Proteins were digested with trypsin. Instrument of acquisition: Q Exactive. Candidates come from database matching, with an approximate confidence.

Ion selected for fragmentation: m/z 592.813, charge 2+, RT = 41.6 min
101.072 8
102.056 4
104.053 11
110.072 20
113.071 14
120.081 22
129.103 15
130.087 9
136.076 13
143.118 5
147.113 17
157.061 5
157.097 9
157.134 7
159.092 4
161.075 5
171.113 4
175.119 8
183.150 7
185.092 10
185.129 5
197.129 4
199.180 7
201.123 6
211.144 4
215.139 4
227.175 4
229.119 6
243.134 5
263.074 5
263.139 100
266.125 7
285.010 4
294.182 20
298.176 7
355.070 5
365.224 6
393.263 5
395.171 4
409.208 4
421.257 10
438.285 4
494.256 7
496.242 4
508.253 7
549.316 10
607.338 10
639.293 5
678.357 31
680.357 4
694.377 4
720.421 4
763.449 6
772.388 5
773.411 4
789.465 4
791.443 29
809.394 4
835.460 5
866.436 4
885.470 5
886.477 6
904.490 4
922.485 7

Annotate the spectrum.
y2 +PF = 263.14, b2 +AI = 185.13, b4 +VH = 421.26, b5 +Q = 549.32, b6 +E = 678.36, b7 +L = 791.44, b8 +M = 922.49, a2 = 157.13, a4 = 393.26, a7 = 763.45, internal EL-CO = 215.14, internal EL = 243.13, internal HQ = 266.13, internal HQE = 395.17, internal HQEL = 508.25, immonium Q = 101.07, immonium E = 102.06, immonium M = 104.05, immonium H = 110.07, immonium F = 120.08

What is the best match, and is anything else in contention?
AIVHQELMPF
Chance of being right: 99%